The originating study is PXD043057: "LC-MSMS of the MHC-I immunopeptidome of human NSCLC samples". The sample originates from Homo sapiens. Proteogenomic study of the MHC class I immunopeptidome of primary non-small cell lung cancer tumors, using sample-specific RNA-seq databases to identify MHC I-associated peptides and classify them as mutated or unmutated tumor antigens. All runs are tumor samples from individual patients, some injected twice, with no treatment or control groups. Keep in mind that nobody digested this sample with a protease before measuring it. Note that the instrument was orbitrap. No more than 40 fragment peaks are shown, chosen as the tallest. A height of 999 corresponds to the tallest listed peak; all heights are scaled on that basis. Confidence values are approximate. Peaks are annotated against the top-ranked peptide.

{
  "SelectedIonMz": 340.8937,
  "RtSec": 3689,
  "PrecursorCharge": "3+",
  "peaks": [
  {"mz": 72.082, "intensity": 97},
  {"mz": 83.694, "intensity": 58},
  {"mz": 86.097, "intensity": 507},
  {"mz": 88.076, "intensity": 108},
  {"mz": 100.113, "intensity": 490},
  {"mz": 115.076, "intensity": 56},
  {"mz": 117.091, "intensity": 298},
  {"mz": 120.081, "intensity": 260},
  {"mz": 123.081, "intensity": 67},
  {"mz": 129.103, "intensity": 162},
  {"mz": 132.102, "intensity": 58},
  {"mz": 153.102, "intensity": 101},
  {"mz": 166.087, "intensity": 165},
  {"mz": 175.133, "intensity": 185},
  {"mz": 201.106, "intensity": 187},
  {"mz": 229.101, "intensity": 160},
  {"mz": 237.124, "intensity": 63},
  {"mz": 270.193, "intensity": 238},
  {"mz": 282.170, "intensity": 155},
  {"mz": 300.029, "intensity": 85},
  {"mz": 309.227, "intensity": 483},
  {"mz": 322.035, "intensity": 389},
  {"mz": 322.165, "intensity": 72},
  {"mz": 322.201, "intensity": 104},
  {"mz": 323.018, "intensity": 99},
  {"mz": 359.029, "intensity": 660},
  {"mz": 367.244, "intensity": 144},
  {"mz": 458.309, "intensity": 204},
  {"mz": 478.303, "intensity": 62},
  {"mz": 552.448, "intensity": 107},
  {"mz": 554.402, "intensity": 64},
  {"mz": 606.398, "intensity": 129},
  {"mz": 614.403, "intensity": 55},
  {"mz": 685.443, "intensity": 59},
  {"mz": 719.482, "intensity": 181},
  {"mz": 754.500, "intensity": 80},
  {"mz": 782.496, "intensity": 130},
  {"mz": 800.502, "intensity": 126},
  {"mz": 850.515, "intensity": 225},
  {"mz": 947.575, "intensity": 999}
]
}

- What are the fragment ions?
  y1 +L 132.102; y4 +AVR 458.309; b2 +RI 270.193; b3 +P 367.244; immonium V 72.082; immonium L/I 86.097

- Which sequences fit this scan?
  RIPPVAVRL
Confidence: 98%
Not ruled out: n/a

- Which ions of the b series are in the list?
  b2 and b3.

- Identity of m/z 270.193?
  For m/z 270.193, the assignment is b2: the first 2 residues (RI), charge 1+.

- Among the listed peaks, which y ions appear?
  y1 and y4.